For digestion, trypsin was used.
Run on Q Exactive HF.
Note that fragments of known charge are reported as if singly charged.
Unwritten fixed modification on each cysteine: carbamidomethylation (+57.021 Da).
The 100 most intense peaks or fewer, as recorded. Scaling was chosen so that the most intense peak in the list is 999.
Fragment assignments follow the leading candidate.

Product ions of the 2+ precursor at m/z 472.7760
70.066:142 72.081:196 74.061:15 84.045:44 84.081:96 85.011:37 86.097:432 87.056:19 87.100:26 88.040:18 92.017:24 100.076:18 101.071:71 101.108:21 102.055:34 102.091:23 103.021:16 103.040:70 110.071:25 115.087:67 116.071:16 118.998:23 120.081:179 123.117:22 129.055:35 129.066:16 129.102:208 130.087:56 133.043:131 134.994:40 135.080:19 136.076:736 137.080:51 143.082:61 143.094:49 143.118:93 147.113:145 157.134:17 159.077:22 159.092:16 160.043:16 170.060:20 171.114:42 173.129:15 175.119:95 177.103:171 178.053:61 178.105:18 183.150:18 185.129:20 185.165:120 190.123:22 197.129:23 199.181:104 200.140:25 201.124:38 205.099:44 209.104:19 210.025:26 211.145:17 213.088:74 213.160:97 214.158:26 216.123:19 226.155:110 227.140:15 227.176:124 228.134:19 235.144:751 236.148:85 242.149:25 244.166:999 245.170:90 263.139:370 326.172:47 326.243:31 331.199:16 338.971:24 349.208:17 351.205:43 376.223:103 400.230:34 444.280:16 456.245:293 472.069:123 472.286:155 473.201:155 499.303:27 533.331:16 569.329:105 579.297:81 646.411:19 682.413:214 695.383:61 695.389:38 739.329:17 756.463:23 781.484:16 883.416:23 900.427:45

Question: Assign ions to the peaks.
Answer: 70.07 (Imm-P), 72.08 (Imm-V), 84.08 (Imm-K-NH3), 86.10 (Imm-L/I), 87.10 (Imm-L/I isotope), 88.04 (Imm-D), 101.11 (Imm-K), 129.10 (y1-H2O), 130.09 (y1-NH3), 136.08 (Imm-Y), 137.08 (Imm-Y isotope), 147.11 (y1), 183.15 (LP-CO internal), 185.17 (VI-CO internal), 199.18 (IL-CO internal), 211.15 (LP internal), 213.09 (PD internal), 213.16 (VI internal), 226.16 (y2-H2O), 227.14 (y2-NH3), 227.18 (IL internal), 235.14 (a2), 236.15 (a2 isotope), 244.17 (y2), 245.17 (y2 isotope), 263.14 (b2), 326.17 (LPD internal), 326.24 (VIL internal), 376.22 (b3), 456.25 (y4), 569.33 (y5), 682.41 (y6), 781.48 (y7)

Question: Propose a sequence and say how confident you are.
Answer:
  YVILPDPK - 0.99

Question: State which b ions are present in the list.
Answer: b2 and b3.

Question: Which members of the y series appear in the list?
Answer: y1, y2, y4, y5, y6 and y7.